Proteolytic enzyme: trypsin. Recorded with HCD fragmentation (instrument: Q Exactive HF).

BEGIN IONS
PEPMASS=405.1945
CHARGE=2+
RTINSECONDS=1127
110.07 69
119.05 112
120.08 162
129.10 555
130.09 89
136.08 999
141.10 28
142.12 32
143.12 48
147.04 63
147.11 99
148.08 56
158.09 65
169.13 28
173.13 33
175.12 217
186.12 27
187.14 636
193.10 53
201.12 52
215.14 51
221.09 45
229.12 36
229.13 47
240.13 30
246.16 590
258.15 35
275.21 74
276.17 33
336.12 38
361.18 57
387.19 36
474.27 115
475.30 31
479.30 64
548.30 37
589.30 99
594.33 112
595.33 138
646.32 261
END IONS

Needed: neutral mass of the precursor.
Mass (neutral) 808.374 Da, computed as (m/z − 1.00728) × 2.

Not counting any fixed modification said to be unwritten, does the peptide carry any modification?
No modification to report.

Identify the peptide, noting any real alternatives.
YGDLDAR (99%)

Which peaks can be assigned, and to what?
136.08 -> Imm-Y, 158.09 -> y1-NH3, 175.12 -> y1, 193.10 -> a2, 201.12 -> int DL-CO, 221.09 -> b2, 229.12 -> int DL, 229.13 -> y2-NH3, 246.16 -> y2, 336.12 -> b3, 361.18 -> y3, 474.27 -> y4, 589.30 -> y5, 646.32 -> y6

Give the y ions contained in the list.
y1, y2, y3, y4, y5 and y6.

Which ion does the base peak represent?
Ion Imm-Y is the peak at m/z 136.08: the immonium ion of tyrosine.